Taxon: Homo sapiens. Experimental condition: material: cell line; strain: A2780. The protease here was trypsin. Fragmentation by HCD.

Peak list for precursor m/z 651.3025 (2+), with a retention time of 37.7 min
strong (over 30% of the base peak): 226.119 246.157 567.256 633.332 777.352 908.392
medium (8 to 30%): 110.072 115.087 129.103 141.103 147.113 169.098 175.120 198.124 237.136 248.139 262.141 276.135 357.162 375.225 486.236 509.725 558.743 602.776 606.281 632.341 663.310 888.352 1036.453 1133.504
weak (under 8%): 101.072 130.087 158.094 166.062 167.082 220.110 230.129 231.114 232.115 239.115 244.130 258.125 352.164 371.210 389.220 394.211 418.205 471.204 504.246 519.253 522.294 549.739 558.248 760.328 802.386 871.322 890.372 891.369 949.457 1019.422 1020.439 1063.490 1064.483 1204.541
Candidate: PAPQMNGSTGDAR (prob. 99%)
Elemental formula: C51H84N18O20S; Calculated mass: 1300.5830 Da; Precursor mass error: +5.7 ppm; Matched intensity: 67%; Protein: Constitutive coactivator of PPAR-gamma-like protein 1 (FAM120A, Q9NZB2); Location: 1060-1072; Precursor neutral mass: 1300.590 Da; Order taken from the database: G10-D11
Ion assignments:
175.120 y1+
246.157 y2+
418.205 y4+
519.253 y5+
606.281 y6+
663.310 y7+
777.352 y8+
908.392 y9+
1036.453 y10+
1133.504 y11+
567.256 y11++
1204.541 y12+
602.776 y12++
169.098 b2+
394.211 b4+
158.094 y1-NH3+
760.328 y8-NH3+
891.369 y9-NH3+
1019.422 y10-NH3+
509.725 y10-H2O++
558.248 y11-H2O++
558.743 y11-NH3++
248.139 b3-H2O+
141.103 a2+
198.124 int(PQ-CO)
226.119 int(PQ)
357.162 int(PQM)
471.204 int(PQMN)
101.072 immonium Q